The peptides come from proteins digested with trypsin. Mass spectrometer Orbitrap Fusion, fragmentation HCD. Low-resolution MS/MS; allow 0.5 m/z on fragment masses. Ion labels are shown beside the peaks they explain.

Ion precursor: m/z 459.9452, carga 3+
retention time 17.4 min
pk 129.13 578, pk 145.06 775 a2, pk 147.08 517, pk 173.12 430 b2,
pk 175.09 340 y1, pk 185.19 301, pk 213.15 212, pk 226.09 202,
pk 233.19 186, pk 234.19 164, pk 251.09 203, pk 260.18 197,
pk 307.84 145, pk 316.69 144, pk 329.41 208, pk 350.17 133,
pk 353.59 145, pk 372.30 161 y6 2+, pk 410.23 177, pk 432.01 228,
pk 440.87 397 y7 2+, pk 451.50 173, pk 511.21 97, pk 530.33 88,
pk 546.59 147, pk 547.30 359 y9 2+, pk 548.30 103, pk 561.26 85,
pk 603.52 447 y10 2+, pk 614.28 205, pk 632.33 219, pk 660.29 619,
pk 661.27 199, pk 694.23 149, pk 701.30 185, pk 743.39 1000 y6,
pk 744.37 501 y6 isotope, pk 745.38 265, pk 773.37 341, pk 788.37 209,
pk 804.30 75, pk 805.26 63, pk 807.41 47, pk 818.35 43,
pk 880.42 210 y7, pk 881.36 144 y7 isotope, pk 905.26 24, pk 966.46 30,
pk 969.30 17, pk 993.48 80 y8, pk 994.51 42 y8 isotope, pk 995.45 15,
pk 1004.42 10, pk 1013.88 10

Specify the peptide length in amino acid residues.
Residues: 12.

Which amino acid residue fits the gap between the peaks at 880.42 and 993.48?
Peak-to-peak difference 113.06; matches leucine or isoleucine (L/I), residue mass 113.08.

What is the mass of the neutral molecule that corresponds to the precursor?
The calculation (m/z − 1.00728) × 3 returns 1376.814 Da.

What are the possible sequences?
TALVIHPTLKER
Certainty: near certain, 99%

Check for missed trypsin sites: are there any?
1, after K10.